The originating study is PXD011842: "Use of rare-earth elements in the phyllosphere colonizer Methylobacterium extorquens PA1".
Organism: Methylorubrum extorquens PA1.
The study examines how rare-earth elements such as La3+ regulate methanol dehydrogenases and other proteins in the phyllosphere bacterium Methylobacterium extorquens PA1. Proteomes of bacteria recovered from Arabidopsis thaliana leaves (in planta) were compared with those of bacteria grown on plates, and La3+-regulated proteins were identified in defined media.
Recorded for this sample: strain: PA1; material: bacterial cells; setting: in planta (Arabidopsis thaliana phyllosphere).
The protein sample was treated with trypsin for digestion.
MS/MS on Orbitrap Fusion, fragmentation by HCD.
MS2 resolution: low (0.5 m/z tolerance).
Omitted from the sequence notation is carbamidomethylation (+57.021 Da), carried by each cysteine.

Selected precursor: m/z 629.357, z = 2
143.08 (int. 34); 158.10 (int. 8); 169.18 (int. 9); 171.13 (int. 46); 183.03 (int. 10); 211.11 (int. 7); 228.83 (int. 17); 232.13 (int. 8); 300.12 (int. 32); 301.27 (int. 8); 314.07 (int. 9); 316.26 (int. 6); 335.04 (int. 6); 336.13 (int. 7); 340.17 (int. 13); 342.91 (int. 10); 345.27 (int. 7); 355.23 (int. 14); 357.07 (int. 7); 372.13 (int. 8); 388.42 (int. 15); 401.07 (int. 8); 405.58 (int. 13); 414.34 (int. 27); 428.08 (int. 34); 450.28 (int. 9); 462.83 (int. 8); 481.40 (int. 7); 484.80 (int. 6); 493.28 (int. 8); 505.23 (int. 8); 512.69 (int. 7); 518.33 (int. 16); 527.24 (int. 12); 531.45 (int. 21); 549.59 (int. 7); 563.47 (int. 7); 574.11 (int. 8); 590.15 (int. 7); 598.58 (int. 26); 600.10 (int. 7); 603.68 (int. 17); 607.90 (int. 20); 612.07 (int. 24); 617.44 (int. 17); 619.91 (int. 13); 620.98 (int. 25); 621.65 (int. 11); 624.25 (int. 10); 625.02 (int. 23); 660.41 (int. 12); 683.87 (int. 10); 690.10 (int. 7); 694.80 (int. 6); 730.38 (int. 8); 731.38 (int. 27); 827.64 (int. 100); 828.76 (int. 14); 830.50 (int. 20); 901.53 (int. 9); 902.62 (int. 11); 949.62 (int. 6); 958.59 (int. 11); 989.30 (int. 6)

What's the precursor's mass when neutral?
A neutral mass of 1256.699 Da follows from (m/z − 1.00728) × 2.

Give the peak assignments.
518.33 y4, 617.44 y5, 730.38 y6, 827.64 y7, 414.34 y7++, 958.59 y8, 171.13 b2, 300.12 b3, 158.10 y1-NH3, 143.08 a2, 828.76 y7 iso1

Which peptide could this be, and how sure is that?
GLEMPIVIMVR [99%]